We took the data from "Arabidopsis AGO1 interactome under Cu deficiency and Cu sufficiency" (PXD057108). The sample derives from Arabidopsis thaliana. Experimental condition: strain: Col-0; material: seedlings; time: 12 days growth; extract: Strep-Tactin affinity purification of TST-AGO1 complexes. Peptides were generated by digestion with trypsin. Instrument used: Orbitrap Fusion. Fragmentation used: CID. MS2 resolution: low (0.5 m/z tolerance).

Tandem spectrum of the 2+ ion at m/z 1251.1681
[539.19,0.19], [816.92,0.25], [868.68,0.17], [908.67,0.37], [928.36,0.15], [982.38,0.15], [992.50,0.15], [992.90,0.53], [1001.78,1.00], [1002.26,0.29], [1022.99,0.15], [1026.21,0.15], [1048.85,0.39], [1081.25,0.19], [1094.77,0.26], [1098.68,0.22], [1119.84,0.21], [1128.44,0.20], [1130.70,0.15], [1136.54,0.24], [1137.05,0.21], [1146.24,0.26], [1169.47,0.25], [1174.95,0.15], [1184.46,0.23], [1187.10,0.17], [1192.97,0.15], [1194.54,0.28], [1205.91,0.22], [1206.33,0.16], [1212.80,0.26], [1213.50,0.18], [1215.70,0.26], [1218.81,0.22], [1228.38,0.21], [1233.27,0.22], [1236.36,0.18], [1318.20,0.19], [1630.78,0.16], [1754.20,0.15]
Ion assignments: [(1218.81, "y11"), (908.67, "y16^2"), (1001.78, "y18^2 +GE"), (1094.77, "y20^2 +AD"), (1194.54, "y22^2 +SL"), (992.90, "y18-H2O^2"), (539.19, "b6-H2O")]
What it could be:
* LSLADGEKENLIRENASLSNTVK [0.90]
PTMs: none
Formula: C105H181N31O39
Precursor mass error: +3.3 ppm
Intensity explained: 30%
Bonds covered: 5 of 22
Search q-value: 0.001